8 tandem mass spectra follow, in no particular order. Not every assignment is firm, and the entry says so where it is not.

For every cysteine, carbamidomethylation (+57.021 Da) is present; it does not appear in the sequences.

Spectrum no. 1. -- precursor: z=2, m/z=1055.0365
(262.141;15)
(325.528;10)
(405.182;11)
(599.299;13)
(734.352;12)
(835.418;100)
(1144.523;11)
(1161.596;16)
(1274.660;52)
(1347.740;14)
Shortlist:
1) IQGYHYGQTIIPFTDLDK - 60%
2) another sequence or form - 40%
Marked peaks: y2 262.141, b5 599.299, y7 835.418, b11 1274.660, y12 1347.740

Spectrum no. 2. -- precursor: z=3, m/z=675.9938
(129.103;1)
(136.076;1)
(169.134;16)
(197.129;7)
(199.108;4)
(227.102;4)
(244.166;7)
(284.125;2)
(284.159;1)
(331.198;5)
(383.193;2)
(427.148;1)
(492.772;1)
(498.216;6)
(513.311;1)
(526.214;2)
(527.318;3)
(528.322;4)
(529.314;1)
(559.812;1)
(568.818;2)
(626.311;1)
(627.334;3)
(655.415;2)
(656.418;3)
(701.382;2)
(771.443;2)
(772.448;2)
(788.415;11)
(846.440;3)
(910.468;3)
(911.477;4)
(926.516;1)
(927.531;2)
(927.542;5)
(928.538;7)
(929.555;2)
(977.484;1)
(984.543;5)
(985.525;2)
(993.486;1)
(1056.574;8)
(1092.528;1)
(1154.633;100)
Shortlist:
1) EGEEVYFTSPVSTIENPK - 60%
2) another sequence or form - 40%
Marked peaks: y1-H2O 129.103, immonium Y 136.076, y2 244.166, b4-H2O 427.148, y9^2 492.772, b5-H2O 526.214, y6 701.382, y7 788.415, y9 984.543

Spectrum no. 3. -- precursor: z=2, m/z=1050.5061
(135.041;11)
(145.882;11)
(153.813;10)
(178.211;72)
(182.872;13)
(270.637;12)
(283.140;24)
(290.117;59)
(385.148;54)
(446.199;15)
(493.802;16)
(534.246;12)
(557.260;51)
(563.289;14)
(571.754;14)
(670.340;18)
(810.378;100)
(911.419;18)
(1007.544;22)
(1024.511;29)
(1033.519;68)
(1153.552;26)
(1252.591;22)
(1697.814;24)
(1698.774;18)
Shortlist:
1) TGMLPANYVELTPNTLHDN - 90%
Modified residues: none
Chemical formula: C91H142N24O31S
Marked peaks: internal PAN 283.140, b3 290.117, y3 385.148, y7 810.378, y8 911.419, y9 1024.511, y10 1153.552, y15 1697.814

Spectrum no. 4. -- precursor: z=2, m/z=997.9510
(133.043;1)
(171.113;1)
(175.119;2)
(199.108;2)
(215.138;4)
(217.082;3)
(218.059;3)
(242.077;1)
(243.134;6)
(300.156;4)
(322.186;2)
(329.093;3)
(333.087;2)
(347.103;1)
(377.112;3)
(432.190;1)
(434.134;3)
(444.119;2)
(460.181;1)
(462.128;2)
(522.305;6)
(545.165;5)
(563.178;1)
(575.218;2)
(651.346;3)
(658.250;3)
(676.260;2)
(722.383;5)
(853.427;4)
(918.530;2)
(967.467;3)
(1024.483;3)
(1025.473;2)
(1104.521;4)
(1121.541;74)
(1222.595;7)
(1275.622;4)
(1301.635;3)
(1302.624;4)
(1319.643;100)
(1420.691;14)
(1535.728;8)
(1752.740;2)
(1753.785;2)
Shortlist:
1) LEGCDTPTPGNMAESLFR - 99%
Modified residues: only the fixed ones
Chemical formula: C83H131N23O30S2
Marked peaks: immonium C(cam) 133.043, internal TP-CO 171.113, y1 175.119, internal TP 199.108, a2 215.138, internal DT 217.082, internal GC 218.059, b2 243.134, b3 300.156, y2 322.186, internal EGC-H2O 329.093, internal GCD 333.087, internal EGC 347.103, internal CDT 377.112, a4 432.190, internal GCDT 434.134, b4 460.181, internal EGCD 462.128, y4 522.305, b5 575.218, y5 651.346, b6-H2O 658.250, b6 676.260, y6 722.383, y7 853.427, y8 967.467, y9 1024.483, y10-NH3 1104.521, y10 1121.541, y11 1222.595, y12-H2O 1301.635, y12-NH3 1302.624, y12 1319.643, y13 1420.691, y14 1535.728

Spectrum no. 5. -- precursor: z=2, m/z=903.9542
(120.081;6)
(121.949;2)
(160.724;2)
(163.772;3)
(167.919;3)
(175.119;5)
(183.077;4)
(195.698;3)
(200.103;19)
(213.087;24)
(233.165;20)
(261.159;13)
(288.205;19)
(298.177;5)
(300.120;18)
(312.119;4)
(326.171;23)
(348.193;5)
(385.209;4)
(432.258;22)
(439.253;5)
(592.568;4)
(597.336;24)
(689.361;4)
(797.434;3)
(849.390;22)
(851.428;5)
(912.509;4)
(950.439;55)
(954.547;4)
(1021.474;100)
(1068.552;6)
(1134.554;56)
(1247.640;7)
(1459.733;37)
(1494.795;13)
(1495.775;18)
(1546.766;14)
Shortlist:
1) FLSPDIIATCAADGTVR - 99%
Modified residues: only the fixed ones
Chemical formula: C78H127N21O26S
Marked peaks: immonium F 120.081, y1 175.119, internal PD 213.087, a2 233.165, b2 261.159, internal LSP 298.177, internal SPD 300.120, internal PDI 326.171, b3 348.193, y4 432.258, internal PDII 439.253, y7 689.361, y8 849.390, y9 950.439, y10 1021.474, y11 1134.554, y12 1247.640, y14 1459.733, y15 1546.766

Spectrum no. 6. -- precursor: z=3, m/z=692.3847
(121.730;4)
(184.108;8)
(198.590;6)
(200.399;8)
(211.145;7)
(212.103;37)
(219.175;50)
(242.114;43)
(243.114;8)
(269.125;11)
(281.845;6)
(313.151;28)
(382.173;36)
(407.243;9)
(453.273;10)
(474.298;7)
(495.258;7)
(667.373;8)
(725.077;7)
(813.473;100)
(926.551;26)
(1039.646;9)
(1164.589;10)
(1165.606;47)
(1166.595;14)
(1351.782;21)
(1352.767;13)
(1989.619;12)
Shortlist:
1) [Acetyl]-AQASLPNPNTLLPLELVDK - 90%
Modified residues: acetylation on the N-terminus
Chemical formula: C93H155N23O30
Marked peaks: internal PN-CO 184.108, internal LP 211.145, internal PN 212.103, b2 242.114, b3 313.151, b4-H2O 382.173, y7^2 407.243, internal LPLE 453.273, y4 474.298, b5-H2O 495.258, y7 813.473, y8 926.551, y9 1039.646, y12 1351.782

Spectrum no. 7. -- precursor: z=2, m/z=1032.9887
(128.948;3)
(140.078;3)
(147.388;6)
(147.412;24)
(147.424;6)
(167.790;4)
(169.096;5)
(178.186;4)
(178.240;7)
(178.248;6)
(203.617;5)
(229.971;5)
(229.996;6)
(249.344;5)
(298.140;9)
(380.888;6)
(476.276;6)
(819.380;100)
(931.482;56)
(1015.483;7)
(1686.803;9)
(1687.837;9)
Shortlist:
1) YSQPAETQQTPQETSEIK - 60%
2) another sequence or form - 40%
Marked peaks: internal PAE 298.140, y4 476.276, y8 931.482, y9-NH3 1015.483, y15 1686.803

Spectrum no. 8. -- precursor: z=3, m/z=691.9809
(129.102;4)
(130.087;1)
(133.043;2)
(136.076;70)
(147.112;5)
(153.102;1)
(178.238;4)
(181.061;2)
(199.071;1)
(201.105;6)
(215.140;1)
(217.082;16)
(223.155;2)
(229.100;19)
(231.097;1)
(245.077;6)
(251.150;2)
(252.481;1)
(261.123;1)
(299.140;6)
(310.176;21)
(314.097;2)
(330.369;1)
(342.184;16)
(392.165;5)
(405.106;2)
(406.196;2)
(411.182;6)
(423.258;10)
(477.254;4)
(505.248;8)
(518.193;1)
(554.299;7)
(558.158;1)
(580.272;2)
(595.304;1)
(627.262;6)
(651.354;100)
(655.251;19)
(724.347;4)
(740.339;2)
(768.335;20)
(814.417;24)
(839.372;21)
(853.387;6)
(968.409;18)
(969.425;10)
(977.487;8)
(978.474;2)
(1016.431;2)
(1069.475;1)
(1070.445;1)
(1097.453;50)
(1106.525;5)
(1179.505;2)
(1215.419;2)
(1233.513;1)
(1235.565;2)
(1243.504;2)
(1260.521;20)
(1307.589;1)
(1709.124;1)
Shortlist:
1) DECLHLAEEYYPMIYK - 99%
Modified residues: only the fixed ones
Chemical formula: C94H136N20O29S2
Marked peaks: y1-H2O 129.102, y1-NH3 130.087, immonium C(cam) 133.043, immonium Y 136.076, y1 147.112, internal PM-CO 201.105, a2 217.082, internal LH-CO 223.155, internal PM 229.100, b2 245.077, internal LH 251.150, internal YP 261.123, y2 310.176, internal PMI 342.184, internal YPM 392.165, b3 405.106, b7-H2O^2 411.182, y3 423.258, internal YPMI 505.248, b4 518.193, y4 554.299, y5 651.354, b5 655.251, a6 740.339, b6 768.335, y6 814.417, b7 839.372, b8 968.409, y7 977.487, b9 1097.453, y8 1106.525, y9 1235.565, b10 1260.521

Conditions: Organisms in this study: Spodoptera frugiperda and Trichoplusia ni. Cell pellets lysed by sonication in RapiGest, reduced/alkylated, TCA precipitated, LysC/trypsin digested, HLB desalted, offline high-pH RP fractionation into 10 pooled fractions; nanoLC-MS/MS DDA HCD on Orbitrap Fusion Lumos. Protein cleavage by trypsin. Peaks come from MaxQuant's processed lists, in which most multiply charged fragments are given as 1+.